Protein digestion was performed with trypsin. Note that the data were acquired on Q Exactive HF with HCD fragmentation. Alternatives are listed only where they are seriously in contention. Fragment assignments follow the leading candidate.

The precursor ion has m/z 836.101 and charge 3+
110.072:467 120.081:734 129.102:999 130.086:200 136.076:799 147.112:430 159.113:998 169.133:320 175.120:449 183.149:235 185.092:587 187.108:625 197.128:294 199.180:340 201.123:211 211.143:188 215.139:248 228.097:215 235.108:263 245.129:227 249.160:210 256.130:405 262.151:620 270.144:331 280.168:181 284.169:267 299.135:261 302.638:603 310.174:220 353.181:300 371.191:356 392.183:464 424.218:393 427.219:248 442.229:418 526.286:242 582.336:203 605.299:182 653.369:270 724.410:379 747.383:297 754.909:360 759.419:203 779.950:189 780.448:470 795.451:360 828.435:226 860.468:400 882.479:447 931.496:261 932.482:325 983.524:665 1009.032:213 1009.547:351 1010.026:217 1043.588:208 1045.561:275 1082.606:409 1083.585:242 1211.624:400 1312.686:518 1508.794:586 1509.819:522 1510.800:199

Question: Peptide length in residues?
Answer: Residue count: 24.

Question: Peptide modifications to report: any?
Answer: No, none.

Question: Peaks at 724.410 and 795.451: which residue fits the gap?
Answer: Subtraction gives 71.041, which matches the residue mass of alanine (A) (71.037).

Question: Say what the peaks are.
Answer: 147.11: y1 +K, 284.17: y2 +H, 582.34: y5 +ANL, 653.37: y6 +A, 724.41: y7 +A, 795.45: y8 +A, 882.48: y9 +S, 983.52: y10 +T, 1082.61: y11 +V, 1211.62: y12 +E, 1312.69: y13 +T, 1508.79: y15 +PV, 754.91: y15²⁺, 828.44: y16²⁺ +F, 187.11: b2 +SV, 129.10: y1-H2O, 130.09: y1-NH3, 270.14: b3-H2O, 371.19: b4-H2O, 442.23: b5-H2O, 605.30: b6-H2O, 159.11: a2, 169.13: internal PV-CO, 197.13: internal PV, 201.12: internal VT, 235.11: internal AY, 245.13: internal FP, 392.18: internal YLD, 427.22: internal PVTE, 526.29: internal PVTEV, 110.07: Imm-H, 120.08: Imm-F, 136.08: Imm-Y

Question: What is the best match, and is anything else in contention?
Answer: SVTTAYLDFPVTEVTSAAAANLHK - 0.99

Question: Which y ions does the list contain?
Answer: y1, y2, y5, y6, y7, y8, y9, y10, y11, y12, y13, y15 and y16.

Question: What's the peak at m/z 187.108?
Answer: The peak at m/z 187.108 is assigned to b2, which represents the first 2 residues (SV), charge 1+.

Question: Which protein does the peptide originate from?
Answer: Subtilisin-like protease (LOC100841780, I1GMZ8), residues 468 to 491.